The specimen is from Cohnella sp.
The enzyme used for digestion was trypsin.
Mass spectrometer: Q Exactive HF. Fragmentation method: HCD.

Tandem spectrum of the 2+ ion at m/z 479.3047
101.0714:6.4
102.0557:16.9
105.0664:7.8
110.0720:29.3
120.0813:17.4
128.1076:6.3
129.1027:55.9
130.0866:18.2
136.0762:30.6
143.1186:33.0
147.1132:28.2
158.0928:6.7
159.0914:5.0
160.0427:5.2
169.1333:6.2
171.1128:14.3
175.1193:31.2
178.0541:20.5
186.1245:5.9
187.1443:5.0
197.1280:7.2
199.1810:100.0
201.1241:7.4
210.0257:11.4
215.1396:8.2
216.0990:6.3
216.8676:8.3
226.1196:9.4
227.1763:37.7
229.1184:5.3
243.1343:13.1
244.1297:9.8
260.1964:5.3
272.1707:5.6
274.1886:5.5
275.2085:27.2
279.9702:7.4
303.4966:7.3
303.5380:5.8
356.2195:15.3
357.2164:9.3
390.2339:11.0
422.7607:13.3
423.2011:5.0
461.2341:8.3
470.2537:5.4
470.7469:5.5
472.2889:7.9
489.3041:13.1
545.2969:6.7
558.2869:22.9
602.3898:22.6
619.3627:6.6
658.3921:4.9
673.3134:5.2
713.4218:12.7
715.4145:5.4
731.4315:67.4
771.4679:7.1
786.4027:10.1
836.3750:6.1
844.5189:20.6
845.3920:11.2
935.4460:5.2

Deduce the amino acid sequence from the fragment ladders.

Converting the precursor at m/z 479.3047 (2+) to neutral mass gives 956.595 Da.

The y ions, taken from the C-terminus, build up from water plus a proton (19.018):
y1 147.1132: +128.0954 = K
y2 275.2085: +128.0953 = K
y3 390.2339: +115.0254 = D
y4 489.3041: +99.0702 = V
y5 602.3898: +113.0857 = L/I
y6 731.4315: +129.0417 = E
y7 844.5189: +113.0874 = L/I
Delta mass, final y ion to intact peptide (MH+): 113.08 = L/I

The b ions, taken from the N-terminus, build up from a proton (1.007):
b2 227.1763: +226.1690 = a gap consistent with L/I + L/I
b3 356.2195: +129.0432 = E

The match is the peptide LLEIVDKK. Its calculated mass is 956.591 Da. The ladders do not distinguish L from I.

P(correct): 99%
Peaks accounted for:
ion	m/z
y1	147.1132
y2	275.2085
y3	390.2339
y4	489.3041
y5	602.3898
y6	731.4315
y7	844.5189
y7++	422.7607
b2	227.1763
b3	356.2195
y1-H2O	129.1027
y1-NH3	130.0866
y6-H2O	713.4218
y6-H2O++	357.2164
a2	199.1810
LE-CO internal	215.1396
LE internal	243.1343
DK internal	244.1297
E immonium	102.0557